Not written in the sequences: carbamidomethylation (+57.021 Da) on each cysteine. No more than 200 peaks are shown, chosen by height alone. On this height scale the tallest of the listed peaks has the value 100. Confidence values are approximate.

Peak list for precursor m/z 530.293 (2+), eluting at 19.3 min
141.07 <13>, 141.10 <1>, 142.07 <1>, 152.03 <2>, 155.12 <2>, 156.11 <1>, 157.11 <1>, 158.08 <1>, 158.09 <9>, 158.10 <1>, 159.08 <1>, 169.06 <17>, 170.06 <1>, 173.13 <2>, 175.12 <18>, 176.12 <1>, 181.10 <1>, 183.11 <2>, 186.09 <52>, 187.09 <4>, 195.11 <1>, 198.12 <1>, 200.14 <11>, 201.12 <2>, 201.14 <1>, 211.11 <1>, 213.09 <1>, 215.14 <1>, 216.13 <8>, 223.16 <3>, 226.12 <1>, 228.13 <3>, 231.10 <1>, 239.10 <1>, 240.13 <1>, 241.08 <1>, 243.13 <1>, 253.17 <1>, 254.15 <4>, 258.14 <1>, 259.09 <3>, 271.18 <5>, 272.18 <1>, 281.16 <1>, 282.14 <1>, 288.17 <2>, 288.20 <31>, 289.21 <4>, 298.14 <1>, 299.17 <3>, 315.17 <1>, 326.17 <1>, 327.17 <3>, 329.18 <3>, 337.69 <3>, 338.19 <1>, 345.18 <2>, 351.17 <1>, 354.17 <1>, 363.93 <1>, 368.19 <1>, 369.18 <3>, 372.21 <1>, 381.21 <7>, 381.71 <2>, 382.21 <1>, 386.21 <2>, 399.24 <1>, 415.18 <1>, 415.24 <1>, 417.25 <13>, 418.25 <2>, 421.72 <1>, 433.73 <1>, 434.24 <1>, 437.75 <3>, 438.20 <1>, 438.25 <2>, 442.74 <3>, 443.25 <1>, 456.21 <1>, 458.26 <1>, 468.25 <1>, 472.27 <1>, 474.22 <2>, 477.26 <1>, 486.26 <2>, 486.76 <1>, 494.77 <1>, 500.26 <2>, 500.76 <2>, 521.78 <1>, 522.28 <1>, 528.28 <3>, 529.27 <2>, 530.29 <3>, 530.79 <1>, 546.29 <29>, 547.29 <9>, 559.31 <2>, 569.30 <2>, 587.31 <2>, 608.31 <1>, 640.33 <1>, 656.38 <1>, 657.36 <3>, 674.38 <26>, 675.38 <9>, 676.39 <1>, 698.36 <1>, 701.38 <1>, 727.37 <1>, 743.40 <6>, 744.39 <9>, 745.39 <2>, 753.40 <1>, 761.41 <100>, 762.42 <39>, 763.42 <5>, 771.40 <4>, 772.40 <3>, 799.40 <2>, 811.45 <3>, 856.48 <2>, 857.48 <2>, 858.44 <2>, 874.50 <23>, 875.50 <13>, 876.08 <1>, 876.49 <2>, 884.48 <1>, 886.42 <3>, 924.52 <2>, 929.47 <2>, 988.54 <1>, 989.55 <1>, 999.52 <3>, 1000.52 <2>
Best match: ANISKEELR
Probability correct: 99%
Other possibilities: -
Formula: C44H78N14O16
Calculated monoisotopic mass: 1058.5720 Da
Intensity explained: 82%
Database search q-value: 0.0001
Protein: 40S ribosomal protein S24 (MMYC01_209690, A0A175VS21)
Protein positions: 36-44
Species: Madurella mycetomatis
Observed mass: 1058.571 Da
Residues the ladder does not order: none
Annotated peaks:
  157.11 y1-H2O
  158.09 a2
  169.06 b2-NH3
  170.06 b2-NH3 iso1
  173.13 int(IS-CO)
  175.12 y1
  176.12 y1 iso1
  183.11 int(IS-H2O)
  186.09 b2
  187.09 b2 iso1
  198.12 int(SK-H2O)
  200.14 int(NI-CO)
  201.12 int(IS)
  201.14 int(NI-CO) iso1
  215.14 int(EL-CO)
  216.13 int(SK)
  228.13 int(NI)
  231.10 int(EE-CO)
  240.13 int(KE-H2O)
  241.08 int(EE-H2O)
  243.13 int(EL)
  258.14 int(KE)
  259.09 int(EE)
  271.18 a3
  272.18 a3 iso1
  281.16 b3-H2O
  282.14 b3-NH3
  288.20 y2
  289.21 y2 iso1
  299.17 b3
  315.17 int(NIS)
  327.17 int(SKE-H2O)
  329.18 y5-NH3++
  337.69 y5++
  338.19 y5++ iso1
  345.18 int(SKE)
  368.19 b4-H2O
  369.18 b4-NH3
  372.21 y6-H2O++
  381.21 y6++
  381.71 y6++ iso1
  382.21 y6++ iso2
  386.21 b4
  399.24 y3-H2O
  417.25 y3
  418.25 y3 iso1
  437.75 y7++
  438.25 y7++ iso1
  458.26 int(ISKE)
  474.22 int(SKEE)
  486.26 y8-NH3++
  486.76 y8-NH3++ iso1
  494.77 y8++
  521.78 precursor-NH3++
  528.28 y4-H2O
  546.29 y4
  547.29 y4 iso1
  656.38 y5-H2O
  657.36 y5-NH3
  674.38 y5
  675.38 y5 iso1
  676.39 y5 iso2
  743.40 y6-H2O
  744.39 y6-NH3
  745.39 y6-NH3 iso1
  761.41 y6
  762.42 y6 iso1
  763.42 y6 iso2
  856.48 y7-H2O
  874.50 y7
  875.50 y7 iso1
  988.54 y8

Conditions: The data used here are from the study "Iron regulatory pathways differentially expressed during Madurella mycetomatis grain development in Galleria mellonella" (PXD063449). Organism of origin: Madurella mycetomatis. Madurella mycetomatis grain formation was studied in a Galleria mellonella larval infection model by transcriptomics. Mycelia grown 7 days in iron-deplete medium, ground in liquid nitrogen, SDS lysis, FASP tryptic digest; 250 ng peptides on Dionex RSLCnano with Q Exactive, 2 h 13 min gradient, Top15 DDA; Proteome Discoverer search. Sample details: strain: MM55; material: mycelia; treatment: iron limitation; time: 7 days; medium: iron-deplete yeast nitrogen base with glucose and glutamine, pH 6.5; extract: SDS lysate, FASP tryptic digest. The protein sample was treated with trypsin for digestion. Mass spectrometer: Q Exactive. Fragmentation method: HCD.